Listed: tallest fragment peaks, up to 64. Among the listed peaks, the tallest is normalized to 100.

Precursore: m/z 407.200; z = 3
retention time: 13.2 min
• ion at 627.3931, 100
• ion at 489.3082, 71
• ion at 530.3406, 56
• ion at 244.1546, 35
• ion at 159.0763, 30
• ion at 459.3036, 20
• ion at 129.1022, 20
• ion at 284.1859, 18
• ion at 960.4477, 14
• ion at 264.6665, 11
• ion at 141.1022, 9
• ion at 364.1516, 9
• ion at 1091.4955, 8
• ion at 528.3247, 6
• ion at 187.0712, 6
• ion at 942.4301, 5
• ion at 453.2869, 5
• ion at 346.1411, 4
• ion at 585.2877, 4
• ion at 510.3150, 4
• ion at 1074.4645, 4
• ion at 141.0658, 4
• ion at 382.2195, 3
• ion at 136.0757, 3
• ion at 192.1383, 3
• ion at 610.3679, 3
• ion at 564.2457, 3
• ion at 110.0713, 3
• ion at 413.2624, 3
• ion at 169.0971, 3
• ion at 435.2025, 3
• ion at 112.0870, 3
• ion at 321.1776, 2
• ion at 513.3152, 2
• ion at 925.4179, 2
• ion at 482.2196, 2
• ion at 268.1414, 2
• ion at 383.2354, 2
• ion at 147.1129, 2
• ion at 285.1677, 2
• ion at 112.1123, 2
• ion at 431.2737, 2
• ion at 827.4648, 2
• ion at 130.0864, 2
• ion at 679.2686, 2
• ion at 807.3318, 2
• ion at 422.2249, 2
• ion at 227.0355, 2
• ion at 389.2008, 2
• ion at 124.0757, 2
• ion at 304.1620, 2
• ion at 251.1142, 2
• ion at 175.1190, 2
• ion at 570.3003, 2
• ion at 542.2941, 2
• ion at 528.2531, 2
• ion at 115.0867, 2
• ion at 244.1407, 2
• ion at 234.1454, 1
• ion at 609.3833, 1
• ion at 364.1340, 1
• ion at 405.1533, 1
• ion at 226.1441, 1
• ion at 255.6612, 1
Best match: KQRQDEERM
Posterior probability: 0.90
PTMs: none
Chemical formula: C47H82N18O18S
Matched intensity: 5%
Backbone bonds with an ion: 6 of 8
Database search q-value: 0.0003
Source protein: Girdin (CCDC88A, Q3V6T2)
Observed mass: 1218.578 Da
Residues whose order the peaks leave open: E7-M9
Explained peaks: 435.2025: y3 +ERM, 564.2457: y4 +E, 679.2686: y5 +D, 807.3318: y6 +Q, 482.2196: y7++ +R, 1091.4955: y8 +Q, 413.2624: b3 +KQR, 1074.4645: y8-NH3, 112.0870: Imm-R-NH3

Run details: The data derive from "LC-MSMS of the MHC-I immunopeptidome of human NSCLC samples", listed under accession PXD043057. The sample was sourced from Homo sapiens. Recorded for this sample: material: lung tumor tissue; clinical group: non-small cell lung carcinoma; extract: MHC class I immunoprecipitation (W6/32), eluted peptides. Protease: none. The instrument was orbitrap.